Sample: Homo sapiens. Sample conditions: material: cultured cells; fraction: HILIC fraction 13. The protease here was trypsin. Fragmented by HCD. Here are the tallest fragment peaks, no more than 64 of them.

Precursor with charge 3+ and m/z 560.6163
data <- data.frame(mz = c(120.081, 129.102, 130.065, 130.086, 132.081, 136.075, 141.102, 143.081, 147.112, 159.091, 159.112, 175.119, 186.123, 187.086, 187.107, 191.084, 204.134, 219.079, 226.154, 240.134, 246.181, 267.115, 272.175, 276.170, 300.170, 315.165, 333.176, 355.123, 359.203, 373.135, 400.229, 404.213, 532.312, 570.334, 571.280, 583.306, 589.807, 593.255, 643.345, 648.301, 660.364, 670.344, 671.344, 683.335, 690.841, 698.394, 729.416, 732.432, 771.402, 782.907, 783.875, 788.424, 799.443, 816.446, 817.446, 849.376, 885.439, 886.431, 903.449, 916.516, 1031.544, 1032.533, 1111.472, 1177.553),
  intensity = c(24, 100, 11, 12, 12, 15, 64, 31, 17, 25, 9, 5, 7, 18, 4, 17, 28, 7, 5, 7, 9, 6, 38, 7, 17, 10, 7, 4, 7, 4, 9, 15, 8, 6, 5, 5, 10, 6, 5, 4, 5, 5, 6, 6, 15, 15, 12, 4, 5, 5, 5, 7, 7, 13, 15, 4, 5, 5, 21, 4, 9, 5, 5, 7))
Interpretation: LWSDFKDQQKAEGK (confidence 0.99)
Formula: C75H114N20O24 | Monoisotopic mass: 1678.8315 Da | Mass error: -2.6 ppm | Explained intensity: 52% | Cleavages seen: 12 of 13 | Taxon: Homo sapiens
Fragment ions: 120.08 (F immonium) | 129.10 (y1-H2O+) | 130.09 (y1-NH3+) | 147.11 (y1+) | 159.09 (W immonium) | 186.12 (y2-H2O+) | 187.11 (y2-NH3+) | 204.13 (y2+) | 272.18 (a2+) | 300.17 (b2+) | 315.17 (y3-H2O+) | 333.18 (y3+) | 359.20 (a3+) | 404.21 (y4+) | 532.31 (y5+) | 589.81 (y10++) | 643.35 (y6-NH3+) | 660.36 (y6+) | 690.84 (y12++) | 771.40 (y7-NH3+) | 783.88 (y13++) | 788.42 (y7+) | 885.44 (y8-H2O+) | 886.43 (y8-NH3+) | 903.45 (y8+) | 1031.54 (y9+)